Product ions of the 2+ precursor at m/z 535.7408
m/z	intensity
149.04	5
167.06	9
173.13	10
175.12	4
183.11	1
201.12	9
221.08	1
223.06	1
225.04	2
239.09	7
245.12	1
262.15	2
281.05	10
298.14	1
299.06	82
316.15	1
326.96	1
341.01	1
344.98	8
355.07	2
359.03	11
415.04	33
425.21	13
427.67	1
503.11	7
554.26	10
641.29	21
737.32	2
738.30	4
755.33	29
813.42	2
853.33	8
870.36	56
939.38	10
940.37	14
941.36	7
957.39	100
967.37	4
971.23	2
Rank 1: ISDNSEYSR
Confidence in the match: 99%
Modifications: none; Elemental formula: C43H67N13O19; Theoretical neutral mass: 1069.4676 Da; Error: -0.5 ppm; Cleavages seen: 8 of 8; Species: Spironucleus salmonicida
Fragment annotation: a2 (173.13) | y1 (175.12) | b2-H2O (183.11) | b2 (201.12) | y2-NH3 (245.12) | y2 (262.15) | b3-H2O (298.14) | b3 (316.15) | y3 (425.21) | y4 (554.26) | y5 (641.29) | y6-H2O (737.32) | y6-NH3 (738.30) | y6 (755.33) | y7-NH3 (853.33) | y7 (870.36) | y8-H2O (939.38) | y8-NH3 (940.37) | y8 (957.39)

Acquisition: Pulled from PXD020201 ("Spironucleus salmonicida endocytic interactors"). This sample is of Spironucleus salmonicida origin. Sample details: extract: native anti-HA co-immunoprecipitation eluate. Digestion was done with trypsin. MS used: Orbitrap Fusion Lumos.